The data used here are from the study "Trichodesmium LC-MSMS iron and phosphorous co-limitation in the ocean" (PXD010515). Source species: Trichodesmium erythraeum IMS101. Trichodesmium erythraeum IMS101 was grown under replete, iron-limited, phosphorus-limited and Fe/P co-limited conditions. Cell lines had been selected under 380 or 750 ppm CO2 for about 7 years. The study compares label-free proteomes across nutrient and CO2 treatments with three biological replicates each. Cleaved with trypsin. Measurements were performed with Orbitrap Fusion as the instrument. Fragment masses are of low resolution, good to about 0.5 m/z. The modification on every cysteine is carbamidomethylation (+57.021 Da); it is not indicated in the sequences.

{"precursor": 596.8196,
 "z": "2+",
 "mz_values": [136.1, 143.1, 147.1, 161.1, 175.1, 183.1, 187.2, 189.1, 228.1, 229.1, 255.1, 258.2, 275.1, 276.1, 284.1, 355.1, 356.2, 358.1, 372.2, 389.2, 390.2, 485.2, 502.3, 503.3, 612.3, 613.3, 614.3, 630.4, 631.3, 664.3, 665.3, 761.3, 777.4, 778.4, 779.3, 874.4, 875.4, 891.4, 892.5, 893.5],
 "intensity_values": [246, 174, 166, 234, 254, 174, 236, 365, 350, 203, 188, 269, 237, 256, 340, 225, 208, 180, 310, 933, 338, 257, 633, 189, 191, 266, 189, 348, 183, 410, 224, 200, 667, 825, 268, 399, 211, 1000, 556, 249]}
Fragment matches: 147.1: y1, 161.1: a2, 189.1: b2, 258.2: y2-NH3, 275.1: y2, 284.1: b3-H2O, 372.2: y3-NH3, 389.2: y3, 390.2: y3 isotope, 485.2: y4-NH3, 502.3: y4, 503.3: y4 isotope, 612.3: y5-H2O, 613.3: y5-NH3, 630.4: y5, 631.3: y5 isotope, 777.4: y6, 891.4: y7, 892.5: y7 isotope
Possible peptides: {"STINFQLNQK": "firm, 99%"}
Modified residues: none
Elemental formula: C52H85N15O17
Intensity explained: 57%
Cleavages seen: 8 of 9
Species: Trichodesmium erythraeum